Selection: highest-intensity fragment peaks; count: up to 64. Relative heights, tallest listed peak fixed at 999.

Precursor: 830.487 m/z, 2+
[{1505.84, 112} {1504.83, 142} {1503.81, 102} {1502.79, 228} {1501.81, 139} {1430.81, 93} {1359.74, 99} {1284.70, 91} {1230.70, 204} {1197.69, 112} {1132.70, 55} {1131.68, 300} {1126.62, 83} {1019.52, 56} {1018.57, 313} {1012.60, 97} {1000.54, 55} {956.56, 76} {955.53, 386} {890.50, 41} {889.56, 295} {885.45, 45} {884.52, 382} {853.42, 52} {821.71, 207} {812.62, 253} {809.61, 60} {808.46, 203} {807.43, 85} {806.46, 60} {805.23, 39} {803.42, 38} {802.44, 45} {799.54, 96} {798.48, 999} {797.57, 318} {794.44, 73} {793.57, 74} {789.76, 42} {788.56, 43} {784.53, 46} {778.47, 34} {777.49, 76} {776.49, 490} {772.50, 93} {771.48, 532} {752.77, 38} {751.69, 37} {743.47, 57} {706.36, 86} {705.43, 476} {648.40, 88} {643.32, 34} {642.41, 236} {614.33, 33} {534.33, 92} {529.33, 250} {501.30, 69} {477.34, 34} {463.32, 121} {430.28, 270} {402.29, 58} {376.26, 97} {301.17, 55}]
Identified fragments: b5 = 771.48 | y6 = 776.49 | y5 = 705.43 | b7 = 955.53 | b6 = 884.52 | y8 = 1018.57 | y9 = 1131.68 | y7 = 889.56 | b2 = 430.28 | b3 = 529.33 | b4 = 642.41 | precursor-H2O²⁺ = 821.71 | y10 = 1230.70 | y2 = 463.32 | b10 = 1197.69 | y11 = 1359.74 | y1 = 376.26 | b8 = 1012.60 | b5+i = 772.50 | y3 = 534.33 | b11 = 1284.70 | y4 = 648.40 | y5+i = 706.36 | b9 = 1126.62 | y6+i = 777.49 | b7+i = 956.56 | a3 = 501.30 | a2 = 402.29 | a5 = 743.47 | y8+i = 1019.52 | y8-H2O = 1000.54 | b1 = 301.17 | y9+i = 1132.70 | b6+i = 885.45 | y7+i = 890.50 | b4+i = 643.32 | a4 = 614.33
Shortlist:
  [+229.1629]-AEVLELAGNASK[+229.1629] 99%
PTMs: a TMT 6/10/11-plex tag on the N-terminus and a TMT 6/10/11-plex tag on K12 | Molecular formula: C67[13C]8H128N16[15N]2O23 | Explained intensity: 64% | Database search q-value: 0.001 | Precursor neutral mass: 1658.959 Da | Order not shown by the fragments: none

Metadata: The sample derives from Mus musculus. Proteolysis: trypsin. Recorded with CID fragmentation (instrument: Orbitrap Fusion Lumos). Fragment tolerance: 0.5 m/z.